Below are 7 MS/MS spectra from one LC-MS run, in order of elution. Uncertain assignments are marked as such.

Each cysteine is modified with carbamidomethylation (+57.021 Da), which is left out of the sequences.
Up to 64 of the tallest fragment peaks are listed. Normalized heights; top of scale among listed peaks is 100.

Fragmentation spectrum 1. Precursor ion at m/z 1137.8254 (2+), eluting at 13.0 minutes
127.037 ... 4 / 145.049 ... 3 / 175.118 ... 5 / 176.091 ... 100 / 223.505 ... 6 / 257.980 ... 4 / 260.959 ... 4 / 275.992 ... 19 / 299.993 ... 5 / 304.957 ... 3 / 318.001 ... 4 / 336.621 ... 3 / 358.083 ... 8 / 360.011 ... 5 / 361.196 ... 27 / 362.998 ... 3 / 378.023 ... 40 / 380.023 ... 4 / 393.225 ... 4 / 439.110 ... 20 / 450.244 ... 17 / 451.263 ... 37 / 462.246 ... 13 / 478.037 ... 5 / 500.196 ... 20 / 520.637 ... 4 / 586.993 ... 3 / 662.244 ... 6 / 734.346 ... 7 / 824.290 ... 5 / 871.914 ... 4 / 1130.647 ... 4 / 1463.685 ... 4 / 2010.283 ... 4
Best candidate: no peptide assigned

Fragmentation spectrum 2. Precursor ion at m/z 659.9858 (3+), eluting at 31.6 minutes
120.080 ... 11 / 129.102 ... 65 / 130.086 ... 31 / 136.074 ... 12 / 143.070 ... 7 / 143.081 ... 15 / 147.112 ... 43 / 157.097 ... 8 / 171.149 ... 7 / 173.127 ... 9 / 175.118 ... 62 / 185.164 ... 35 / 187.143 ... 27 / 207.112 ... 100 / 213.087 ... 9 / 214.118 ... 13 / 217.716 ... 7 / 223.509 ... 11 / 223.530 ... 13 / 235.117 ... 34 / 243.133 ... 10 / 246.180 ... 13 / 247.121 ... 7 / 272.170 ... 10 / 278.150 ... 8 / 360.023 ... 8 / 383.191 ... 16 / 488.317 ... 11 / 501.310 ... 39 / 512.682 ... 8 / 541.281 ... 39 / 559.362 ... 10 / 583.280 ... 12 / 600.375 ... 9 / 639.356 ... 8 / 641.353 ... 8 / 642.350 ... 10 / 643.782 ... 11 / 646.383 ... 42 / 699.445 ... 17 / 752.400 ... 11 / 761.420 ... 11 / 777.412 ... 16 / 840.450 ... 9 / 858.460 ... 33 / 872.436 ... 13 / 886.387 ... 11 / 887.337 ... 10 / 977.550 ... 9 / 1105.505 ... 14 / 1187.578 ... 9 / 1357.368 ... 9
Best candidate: SFPGQHHSAGNPDSAITVR
Match confidence: fairly confident
Molecular formula: C84H128N28O28
Calculated monoisotopic mass: 1976.9453 Da
Taxon: Mus musculus
Fragment annotation: 175.118 y1, 488.317 y4, 559.362 y5, 646.383 y6, 761.420 y7, 858.460 y8, 1187.578 y12, 872.436 y17++, 840.450 y8-H2O, 207.112 a2, 120.080 F immonium

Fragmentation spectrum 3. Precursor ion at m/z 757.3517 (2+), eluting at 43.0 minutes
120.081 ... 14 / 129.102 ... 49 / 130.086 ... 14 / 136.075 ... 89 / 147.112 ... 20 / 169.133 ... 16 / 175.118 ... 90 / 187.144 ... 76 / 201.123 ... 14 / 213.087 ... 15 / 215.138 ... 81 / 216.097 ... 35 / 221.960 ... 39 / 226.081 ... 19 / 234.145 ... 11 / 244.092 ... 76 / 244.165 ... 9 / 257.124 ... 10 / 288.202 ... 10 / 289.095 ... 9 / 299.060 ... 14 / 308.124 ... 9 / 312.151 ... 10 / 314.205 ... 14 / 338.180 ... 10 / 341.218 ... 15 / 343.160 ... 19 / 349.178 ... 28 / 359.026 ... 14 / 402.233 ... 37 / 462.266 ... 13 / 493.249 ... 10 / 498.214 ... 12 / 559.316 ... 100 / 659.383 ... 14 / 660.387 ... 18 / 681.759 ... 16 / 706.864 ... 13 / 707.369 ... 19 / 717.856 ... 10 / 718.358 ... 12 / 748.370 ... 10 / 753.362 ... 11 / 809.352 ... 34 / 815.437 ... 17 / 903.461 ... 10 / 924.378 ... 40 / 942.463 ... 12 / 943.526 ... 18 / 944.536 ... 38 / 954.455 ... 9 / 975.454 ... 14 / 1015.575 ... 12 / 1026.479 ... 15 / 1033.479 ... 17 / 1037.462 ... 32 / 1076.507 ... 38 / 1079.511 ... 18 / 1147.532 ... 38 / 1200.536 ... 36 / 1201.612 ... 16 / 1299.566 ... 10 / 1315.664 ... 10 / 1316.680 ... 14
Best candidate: none found

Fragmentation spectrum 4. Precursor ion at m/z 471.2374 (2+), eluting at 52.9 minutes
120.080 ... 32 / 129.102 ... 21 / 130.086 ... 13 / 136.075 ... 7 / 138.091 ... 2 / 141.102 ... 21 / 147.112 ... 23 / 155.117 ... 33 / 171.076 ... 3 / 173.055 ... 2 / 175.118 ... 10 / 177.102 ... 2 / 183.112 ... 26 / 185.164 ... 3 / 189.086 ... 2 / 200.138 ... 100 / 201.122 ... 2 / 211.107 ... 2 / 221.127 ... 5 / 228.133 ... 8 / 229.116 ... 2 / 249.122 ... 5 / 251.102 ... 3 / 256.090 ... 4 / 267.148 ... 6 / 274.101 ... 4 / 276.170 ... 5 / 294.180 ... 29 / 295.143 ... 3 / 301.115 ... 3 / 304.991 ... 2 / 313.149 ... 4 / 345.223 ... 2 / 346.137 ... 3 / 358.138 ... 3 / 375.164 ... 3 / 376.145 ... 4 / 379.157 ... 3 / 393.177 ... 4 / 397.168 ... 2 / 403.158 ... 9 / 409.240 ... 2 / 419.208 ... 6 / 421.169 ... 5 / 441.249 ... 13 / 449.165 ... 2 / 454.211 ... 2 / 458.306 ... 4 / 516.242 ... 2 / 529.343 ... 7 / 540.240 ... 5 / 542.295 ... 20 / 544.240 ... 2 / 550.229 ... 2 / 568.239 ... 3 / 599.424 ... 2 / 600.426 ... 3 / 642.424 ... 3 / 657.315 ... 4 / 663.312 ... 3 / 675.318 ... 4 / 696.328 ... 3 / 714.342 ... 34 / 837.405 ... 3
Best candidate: unidentified

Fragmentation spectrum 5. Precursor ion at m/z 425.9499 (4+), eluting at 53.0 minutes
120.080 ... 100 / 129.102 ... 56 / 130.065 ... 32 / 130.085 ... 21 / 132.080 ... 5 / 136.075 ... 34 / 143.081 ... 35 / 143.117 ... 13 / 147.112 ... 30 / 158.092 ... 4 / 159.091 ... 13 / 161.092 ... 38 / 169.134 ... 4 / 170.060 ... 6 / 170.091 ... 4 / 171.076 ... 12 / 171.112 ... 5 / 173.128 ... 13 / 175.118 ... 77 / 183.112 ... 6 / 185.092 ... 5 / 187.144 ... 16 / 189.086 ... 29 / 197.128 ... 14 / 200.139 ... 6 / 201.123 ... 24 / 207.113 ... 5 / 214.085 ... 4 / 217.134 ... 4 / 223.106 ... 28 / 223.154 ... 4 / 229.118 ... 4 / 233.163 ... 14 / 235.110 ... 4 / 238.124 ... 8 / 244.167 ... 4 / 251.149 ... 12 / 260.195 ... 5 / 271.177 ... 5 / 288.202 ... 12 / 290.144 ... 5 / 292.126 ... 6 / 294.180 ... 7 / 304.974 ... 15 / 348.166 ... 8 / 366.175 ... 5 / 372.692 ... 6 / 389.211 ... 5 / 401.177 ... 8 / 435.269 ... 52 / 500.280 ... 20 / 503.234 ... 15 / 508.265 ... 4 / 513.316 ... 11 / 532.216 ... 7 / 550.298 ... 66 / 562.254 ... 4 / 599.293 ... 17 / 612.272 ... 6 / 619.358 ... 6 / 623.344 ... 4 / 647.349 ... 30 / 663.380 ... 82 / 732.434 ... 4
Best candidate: no peptide assigned

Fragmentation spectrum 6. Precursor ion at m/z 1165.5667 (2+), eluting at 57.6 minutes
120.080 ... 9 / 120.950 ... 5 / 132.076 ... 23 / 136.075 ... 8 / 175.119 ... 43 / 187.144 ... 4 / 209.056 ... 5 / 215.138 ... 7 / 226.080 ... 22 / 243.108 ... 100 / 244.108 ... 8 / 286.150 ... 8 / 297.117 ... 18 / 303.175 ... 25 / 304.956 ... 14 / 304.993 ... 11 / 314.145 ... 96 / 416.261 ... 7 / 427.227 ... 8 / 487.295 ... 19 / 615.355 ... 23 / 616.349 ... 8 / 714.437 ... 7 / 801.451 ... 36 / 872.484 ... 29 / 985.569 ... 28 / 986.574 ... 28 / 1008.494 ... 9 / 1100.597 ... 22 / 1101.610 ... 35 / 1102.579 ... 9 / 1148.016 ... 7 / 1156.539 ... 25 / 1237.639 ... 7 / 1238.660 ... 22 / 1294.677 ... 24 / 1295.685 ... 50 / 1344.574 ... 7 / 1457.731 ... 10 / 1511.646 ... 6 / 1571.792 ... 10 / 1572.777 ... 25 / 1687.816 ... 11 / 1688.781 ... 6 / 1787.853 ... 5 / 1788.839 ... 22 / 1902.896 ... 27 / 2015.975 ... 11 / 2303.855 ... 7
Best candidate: unknown

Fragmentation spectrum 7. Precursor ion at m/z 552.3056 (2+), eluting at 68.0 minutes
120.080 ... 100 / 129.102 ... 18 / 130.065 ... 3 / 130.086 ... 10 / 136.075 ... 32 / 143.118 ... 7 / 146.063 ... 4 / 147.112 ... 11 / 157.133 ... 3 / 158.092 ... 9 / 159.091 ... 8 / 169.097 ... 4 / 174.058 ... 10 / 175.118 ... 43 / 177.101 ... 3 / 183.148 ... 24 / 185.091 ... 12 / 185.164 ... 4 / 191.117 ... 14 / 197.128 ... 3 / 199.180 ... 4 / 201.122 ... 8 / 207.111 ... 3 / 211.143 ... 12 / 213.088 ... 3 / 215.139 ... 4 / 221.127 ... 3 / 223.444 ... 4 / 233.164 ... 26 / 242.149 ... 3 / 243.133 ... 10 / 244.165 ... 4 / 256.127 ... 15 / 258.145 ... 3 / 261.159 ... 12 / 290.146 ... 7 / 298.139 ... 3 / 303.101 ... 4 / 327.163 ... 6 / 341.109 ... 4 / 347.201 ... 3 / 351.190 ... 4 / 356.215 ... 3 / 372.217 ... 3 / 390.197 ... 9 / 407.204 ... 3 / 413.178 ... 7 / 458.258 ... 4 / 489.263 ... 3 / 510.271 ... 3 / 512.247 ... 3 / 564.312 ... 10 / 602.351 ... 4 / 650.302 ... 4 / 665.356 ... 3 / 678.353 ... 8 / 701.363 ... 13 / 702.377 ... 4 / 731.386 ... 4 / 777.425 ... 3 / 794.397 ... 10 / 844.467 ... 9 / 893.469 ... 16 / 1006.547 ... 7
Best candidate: no confident match

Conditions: The specimen is from Mus musculus. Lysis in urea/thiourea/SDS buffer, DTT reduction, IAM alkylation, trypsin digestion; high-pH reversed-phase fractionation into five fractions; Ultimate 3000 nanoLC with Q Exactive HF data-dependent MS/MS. Sample details: material: male germ cells; fraction: fraction 2. Protease for the digest: trypsin. Acquisition: HCD on Q Exactive HF.